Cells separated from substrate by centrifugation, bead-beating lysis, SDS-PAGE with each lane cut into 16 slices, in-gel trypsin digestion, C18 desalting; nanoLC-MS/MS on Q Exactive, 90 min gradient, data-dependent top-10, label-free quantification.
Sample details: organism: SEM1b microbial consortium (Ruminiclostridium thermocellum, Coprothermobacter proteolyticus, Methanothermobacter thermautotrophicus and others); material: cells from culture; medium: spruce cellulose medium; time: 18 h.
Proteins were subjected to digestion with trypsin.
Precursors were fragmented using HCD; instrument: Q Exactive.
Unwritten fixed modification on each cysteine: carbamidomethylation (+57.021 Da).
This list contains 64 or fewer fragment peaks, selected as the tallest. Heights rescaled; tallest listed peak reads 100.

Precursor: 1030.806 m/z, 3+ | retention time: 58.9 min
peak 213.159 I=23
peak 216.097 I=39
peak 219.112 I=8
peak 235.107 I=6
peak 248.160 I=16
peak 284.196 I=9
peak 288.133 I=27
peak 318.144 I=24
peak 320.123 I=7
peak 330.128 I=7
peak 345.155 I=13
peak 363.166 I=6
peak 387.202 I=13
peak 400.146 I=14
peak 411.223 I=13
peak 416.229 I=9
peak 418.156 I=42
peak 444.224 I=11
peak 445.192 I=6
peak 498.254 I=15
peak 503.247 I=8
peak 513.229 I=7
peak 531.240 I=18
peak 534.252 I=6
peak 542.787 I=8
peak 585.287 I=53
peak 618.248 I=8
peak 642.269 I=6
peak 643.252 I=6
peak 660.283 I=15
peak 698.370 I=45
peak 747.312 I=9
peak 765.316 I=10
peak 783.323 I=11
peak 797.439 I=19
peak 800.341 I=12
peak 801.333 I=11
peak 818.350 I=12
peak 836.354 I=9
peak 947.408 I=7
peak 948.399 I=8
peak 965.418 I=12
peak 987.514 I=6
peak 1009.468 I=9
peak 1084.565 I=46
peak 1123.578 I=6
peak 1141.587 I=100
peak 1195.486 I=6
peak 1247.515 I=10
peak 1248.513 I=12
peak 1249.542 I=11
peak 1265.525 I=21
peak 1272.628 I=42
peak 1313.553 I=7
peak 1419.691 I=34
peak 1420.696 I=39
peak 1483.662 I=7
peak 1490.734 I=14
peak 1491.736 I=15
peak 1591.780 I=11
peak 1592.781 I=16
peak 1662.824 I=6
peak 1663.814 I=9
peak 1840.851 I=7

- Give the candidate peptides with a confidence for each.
  - NTSDIESAFGDGAYATAFMGPW(kyn)VISSYTK (90%)

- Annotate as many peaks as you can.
  213.159 (int VI), 216.097 (b2), 219.112 (int AF), 235.107 (int AY), 248.160 (y2), 288.133 (int PW(kyn)), 320.123 (int FGD), 345.155 (int GPW(kyn)), 363.166 (int SAFG), 387.202 (int PW(kyn)V), 400.146 (b4-H2O), 411.223 (y3), 418.156 (b4), 444.224 (int GPW(kyn)V), 445.192 (int SDIE), 498.254 (y4), 503.247 (a5), 513.229 (b5-H2O), 531.240 (b5), 542.787 (y9²⁺), 585.287 (y5), 642.269 (b6-H2O), 643.252 (b6-NH3), 660.283 (b6), 698.370 (y6), 747.312 (b7), 797.439 (y7), 800.341 (b8-H2O), 818.350 (b8), 947.408 (b9-H2O), 948.399 (b9-NH3), 965.418 (b9), 987.514 (y8), 1084.565 (y9), 1123.578 (y10-H2O), 1141.587 (y10), 1247.515 (b13-H2O), 1248.513 (b13-H2O 13C), 1265.525 (b13), 1272.628 (y11), 1419.691 (y12), 1420.696 (y12 13C), 1490.734 (y13), 1491.736 (y13 13C), 1591.780 (y14), 1592.781 (y14 13C), 1662.824 (y15), 1663.814 (y15 13C)

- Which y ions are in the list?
  y2, y3, y4, y5, y6, y7, y8, y9, y10, y11, y12, y13, y14 and y15.

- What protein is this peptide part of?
  Extracellular solute-binding protein family 1 (Cthe_1020, A3DE73, Acetivibrio thermocellus), residues 275 to 303.